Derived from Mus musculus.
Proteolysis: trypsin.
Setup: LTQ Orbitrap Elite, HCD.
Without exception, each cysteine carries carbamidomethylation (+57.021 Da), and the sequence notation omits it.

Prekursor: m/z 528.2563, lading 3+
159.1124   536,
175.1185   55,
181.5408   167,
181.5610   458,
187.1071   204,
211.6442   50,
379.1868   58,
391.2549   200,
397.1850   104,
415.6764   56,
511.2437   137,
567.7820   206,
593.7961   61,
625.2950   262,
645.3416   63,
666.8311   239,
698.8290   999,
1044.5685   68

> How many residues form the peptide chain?
It contains 13 residues.

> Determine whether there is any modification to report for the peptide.
Yes, the peptide bears oxidation on M11.

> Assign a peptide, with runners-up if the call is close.
SVFDILDGEEM(ox)RR - 99%

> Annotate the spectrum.
175.1185 = y1 | 397.1850 = y6 2+ | 511.2437 = y8 2+ | 567.7820 = y9 2+ | 625.2950 = y10 2+ | 698.8290 = y11 2+ | 187.1071 = b2 | 666.8311 = y11-CH4SO 2+ | 159.1124 = a2

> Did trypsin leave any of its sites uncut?
1, located after R12.